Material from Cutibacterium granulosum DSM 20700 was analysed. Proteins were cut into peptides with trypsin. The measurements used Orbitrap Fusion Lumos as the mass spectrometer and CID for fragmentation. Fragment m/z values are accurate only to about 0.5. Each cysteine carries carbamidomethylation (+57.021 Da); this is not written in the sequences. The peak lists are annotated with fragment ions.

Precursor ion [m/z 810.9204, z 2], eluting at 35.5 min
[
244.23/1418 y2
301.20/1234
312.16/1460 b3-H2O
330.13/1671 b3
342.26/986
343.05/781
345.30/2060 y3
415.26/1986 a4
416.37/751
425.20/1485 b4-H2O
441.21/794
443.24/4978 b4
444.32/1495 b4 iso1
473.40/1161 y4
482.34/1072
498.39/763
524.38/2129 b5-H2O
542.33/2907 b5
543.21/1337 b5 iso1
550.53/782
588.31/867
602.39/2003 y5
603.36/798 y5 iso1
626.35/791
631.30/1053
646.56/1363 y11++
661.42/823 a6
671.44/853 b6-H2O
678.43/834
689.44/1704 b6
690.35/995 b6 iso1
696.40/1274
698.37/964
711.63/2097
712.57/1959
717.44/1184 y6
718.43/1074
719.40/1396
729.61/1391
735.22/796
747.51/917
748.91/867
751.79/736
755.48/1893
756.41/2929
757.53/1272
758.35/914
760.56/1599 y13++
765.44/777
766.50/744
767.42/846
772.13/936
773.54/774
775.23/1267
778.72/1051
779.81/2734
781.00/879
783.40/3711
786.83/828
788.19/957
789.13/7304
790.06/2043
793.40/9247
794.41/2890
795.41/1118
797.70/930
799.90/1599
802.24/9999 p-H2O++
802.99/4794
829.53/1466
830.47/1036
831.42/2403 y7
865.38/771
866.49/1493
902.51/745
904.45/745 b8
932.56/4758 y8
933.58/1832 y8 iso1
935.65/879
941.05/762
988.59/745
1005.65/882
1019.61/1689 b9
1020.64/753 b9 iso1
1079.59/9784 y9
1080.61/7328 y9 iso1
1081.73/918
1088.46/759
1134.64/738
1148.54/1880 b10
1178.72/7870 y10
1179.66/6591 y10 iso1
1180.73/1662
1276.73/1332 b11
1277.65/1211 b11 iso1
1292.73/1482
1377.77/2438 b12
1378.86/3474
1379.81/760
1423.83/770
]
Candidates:
* TPMIVFTNDEKTPK (99%)
Intensity explained: 50%; Bond coverage: 11 of 13; Precursor neutral mass: 1619.826 Da; Residues whose order the peaks leave open: P2-M3, P13-K14